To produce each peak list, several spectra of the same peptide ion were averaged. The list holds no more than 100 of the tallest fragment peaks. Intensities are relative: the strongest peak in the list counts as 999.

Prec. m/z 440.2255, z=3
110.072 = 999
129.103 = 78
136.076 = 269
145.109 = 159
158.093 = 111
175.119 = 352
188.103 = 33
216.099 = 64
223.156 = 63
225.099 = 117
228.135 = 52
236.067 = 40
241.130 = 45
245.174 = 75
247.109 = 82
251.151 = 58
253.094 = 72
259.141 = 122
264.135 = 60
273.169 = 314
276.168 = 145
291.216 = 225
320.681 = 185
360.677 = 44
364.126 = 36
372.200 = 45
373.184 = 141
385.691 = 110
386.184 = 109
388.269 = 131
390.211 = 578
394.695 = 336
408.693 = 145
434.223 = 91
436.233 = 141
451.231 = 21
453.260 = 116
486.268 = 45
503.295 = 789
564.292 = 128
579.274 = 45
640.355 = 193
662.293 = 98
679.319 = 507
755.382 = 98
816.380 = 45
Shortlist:
  [iTRAQ4plex]-QYQDHLNTR (prob. 0.99)
Formula: C53[13C]3H87N18[15N]O18
Calculated monoisotopic mass: 1317.6547 Da
Order taken from the database: none
Peak labels:
imm(H)	110.072
imm(Y)	136.076
intact tag	145.109
y1-NH3	158.093
y1	175.119
NT-CO internal	188.103
NT internal	216.099
HL-CO internal	223.156
DH-CO internal	225.099
LN internal	228.135
a1	245.174
HL internal	251.151
DH internal	253.094
y2-NH3	259.141
b1	273.169
y2	276.168
y5++	320.681
y3-H2O	372.200
y3-NH3	373.184
y3	390.211
b5++	408.693
p-H2O+++	434.223
b2	436.233
y4-NH3	486.268
y4	503.295
b3	564.292
y5	640.355
b4-NH3	662.293
b4	679.319
y6	755.382
b5	816.380

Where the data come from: The sample analysed here came from Plasmodium falciparum. Fragmentation technique: HCD.